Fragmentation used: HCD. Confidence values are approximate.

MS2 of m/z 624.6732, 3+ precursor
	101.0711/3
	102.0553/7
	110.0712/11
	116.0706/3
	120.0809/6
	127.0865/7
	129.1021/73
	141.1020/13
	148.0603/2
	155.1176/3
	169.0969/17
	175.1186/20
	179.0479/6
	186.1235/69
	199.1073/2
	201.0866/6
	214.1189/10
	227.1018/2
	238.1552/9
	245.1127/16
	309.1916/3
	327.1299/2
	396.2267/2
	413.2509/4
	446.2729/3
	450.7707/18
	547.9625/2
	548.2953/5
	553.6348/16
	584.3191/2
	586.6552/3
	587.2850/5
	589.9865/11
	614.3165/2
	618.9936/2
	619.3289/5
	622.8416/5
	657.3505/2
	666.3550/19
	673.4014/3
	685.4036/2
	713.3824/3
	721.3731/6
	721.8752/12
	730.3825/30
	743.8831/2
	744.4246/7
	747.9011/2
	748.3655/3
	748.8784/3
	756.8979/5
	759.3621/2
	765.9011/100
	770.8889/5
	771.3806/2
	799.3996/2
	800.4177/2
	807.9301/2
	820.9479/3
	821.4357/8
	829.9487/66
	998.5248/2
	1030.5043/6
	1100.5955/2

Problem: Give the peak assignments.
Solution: 765.9011 [y14^2] | 186.1235 [a2] | 829.9487 [y15^2] | 730.3825 [y13^2] | 175.1186 [y1] | 666.3550 [y12^2] | 450.7707 [y8^2] | 553.6348 [y15^3] | 721.8752 [y13-17^2] | 214.1189 [b2] | 821.4357 [y15-17^2] | 721.3731 [y13-18^2] | 756.8979 [y14-18^2] | 622.8416 [y11^2] | 413.2509 [b4] | 101.0711 [imm Q] | 446.2729 [y4] | 820.9479 [y15-18^2] | 673.4014 [y6] | 586.6552 [y16^3] | 998.5248 [y9-17] | 657.3505 [y12-18^2] | 618.9936 [precursor-17^3] | 396.2267 [b4-17]

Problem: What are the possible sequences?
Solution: NVKAQSQTDRANLGTLR
Est. probability: 99%